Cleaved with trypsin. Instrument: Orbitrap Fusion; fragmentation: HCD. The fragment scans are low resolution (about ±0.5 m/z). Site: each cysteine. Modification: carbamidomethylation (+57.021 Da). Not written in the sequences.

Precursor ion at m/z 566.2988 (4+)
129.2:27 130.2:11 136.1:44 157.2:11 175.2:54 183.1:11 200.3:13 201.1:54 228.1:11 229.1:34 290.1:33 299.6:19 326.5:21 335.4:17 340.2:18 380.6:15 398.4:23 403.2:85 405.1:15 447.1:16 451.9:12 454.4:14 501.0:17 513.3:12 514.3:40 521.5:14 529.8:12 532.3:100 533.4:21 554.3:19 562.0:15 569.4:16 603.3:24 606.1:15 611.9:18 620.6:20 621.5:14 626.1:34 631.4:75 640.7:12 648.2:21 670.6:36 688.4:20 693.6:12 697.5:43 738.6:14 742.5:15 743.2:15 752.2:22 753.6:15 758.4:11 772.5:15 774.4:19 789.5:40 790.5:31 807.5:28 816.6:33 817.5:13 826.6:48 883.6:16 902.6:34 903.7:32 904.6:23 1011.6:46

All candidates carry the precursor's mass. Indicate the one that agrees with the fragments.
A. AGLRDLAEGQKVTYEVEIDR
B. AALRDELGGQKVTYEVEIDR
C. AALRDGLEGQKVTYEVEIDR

Answer: A

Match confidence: confident, 99%
Interpreted peaks: 129.2 is b(2), 136.1 is immonium Y, 157.2 is y(1)-18, 175.2 is y(1), 290.1 is y(2), 398.4 is b(4), 403.2 is y(3), 513.3 is b(5), 532.3 is y(4), 533.4 is y(4)+i, 631.4 is y(5), 670.6 is b(13)(2+), 697.5 is b(7), 742.5 is y(6)-18, 752.2 is b(14)(2+), 807.5 is b(15)-18(2+), 816.6 is b(15)(2+), 826.6 is b(8), 883.6 is b(9)